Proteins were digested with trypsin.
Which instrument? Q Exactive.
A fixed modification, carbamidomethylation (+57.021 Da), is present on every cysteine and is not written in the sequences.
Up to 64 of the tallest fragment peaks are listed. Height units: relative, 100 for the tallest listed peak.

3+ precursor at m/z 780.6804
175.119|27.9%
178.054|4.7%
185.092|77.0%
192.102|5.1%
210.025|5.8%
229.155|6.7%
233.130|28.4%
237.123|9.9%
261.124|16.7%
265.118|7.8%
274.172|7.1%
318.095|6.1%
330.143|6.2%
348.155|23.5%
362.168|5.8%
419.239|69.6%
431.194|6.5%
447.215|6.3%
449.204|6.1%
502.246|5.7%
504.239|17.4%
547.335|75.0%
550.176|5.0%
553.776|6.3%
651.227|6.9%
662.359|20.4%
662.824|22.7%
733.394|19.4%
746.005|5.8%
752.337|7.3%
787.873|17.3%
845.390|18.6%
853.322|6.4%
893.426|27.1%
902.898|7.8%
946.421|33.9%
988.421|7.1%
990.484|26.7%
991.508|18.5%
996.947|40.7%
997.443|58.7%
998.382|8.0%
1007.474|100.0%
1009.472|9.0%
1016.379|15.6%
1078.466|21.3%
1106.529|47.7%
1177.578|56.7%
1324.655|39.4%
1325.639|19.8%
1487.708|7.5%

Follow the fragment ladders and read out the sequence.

The precursor at m/z 780.6804 with charge 3+ has a neutral mass of 2339.019 Da.

Reading from the C-terminal end, the y series starts at water plus a proton (19.018):
y1 175.119: +156.101 = R
y3 419.239: +244.120 = possibly F + P, or L/I + M (order not shown)
y4 547.335: +128.096 = K
y5 662.359: +115.024 = D
y6 733.394: +71.035 = A
y7 893.426: +160.032 = C(+57.02)
y8 1007.474: +114.048 = N
y9 1106.529: +99.055 = V
y10 1177.578: +71.049 = A
y11 1324.655: +147.077 = F
y12 1487.708: +163.053 = Y
The gap from the last y ion to the whole peptide (MH+) is 852.32, which corresponds to residues not identified by this step

b series (read from the N-terminus; start 1.007, a proton):
b2 185.092: +184.085 = possibly P + S (order not shown)
b3 348.155: +163.063 = Y
b4 449.204: +101.049 = T
b ion 853.322: +404.118 = residues not identified by this step
b ion 1016.379: +163.057 = Y

From these steps alone: (184.085 Da)YT(404.118 Da)YFAVNCADK(244.120 Da)R.

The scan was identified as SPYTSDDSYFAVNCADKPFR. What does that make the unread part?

184.085 Da is SP, whose residues add up to 184.085.
404.118 Da is SDDS, whose residues add up to 404.118.
244.120 Da is PF, whose residues add up to 244.121.
Whole peptide: calculated 2339.016 Da, measured 2339.019.

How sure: confident, 99%
Identified fragments: y1 at 175.119, b2 at 185.092, internal PY-28 at 233.130, internal YT-28 at 237.123, internal PY at 261.124, internal YT at 265.118, y4^2 at 274.172, internal SDD at 318.095, b3-18 at 330.143, b3 at 348.155, internal PYT at 362.168, y3 at 419.239, b4-18 at 431.194, y7^2 at 447.215, b4 at 449.204, y8^2 at 504.239, y4 at 547.335, y9^2 at 553.776, y5 at 662.359, y11^2 at 662.824, y6 at 733.394, y13^2 at 787.873, y14^2 at 845.390, b8 at 853.322, y7 at 893.426, y15^2 at 902.898, y16^2 at 946.421, y17-17^2 at 988.421, y17^2 at 996.947, y17^2 isotope at 997.443, b9-18 at 998.382, y8 at 1007.474, b9 at 1016.379, y18^2 at 1078.466, y9 at 1106.529, y10 at 1177.578, y11 at 1324.655, y12 at 1487.708